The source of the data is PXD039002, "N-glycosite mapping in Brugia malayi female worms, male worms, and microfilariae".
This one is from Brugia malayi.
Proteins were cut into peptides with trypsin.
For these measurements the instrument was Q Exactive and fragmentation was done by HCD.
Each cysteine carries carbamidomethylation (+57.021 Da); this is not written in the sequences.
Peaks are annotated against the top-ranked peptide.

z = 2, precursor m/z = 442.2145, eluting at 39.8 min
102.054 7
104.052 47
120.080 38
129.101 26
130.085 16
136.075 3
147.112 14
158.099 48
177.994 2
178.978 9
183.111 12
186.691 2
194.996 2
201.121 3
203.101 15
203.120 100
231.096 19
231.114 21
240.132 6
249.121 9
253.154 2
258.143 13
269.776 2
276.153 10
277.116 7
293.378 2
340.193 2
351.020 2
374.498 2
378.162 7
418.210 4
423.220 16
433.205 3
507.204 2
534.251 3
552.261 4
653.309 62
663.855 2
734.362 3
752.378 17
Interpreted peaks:
102.05	immonium E
104.05	immonium M
120.08	immonium F
129.10	y1-H2O
130.09	y1-NH3
147.11	y1
183.11	int(VT-H2O)
201.12	int(VT)
203.10	int(TE-CO)
203.12	a2
231.10	int(TE)
231.11	b2
249.12	int(EF-CO)
258.14	y2-H2O
276.15	y2
277.12	int(EF)
378.16	int(TEF)
423.22	y3
433.21	p-H2O^2
507.20	int(TEFE)
534.25	y4-H2O
552.26	y4
653.31	y5
734.36	y6-H2O
752.38	y6
Possible peptides:
1. MVTEFEK - firm
Formula: C39H62N8O13S; Share of listed intensity explained: 84%; Bond coverage: 6 of 6; Neutral mass: 882.414 Da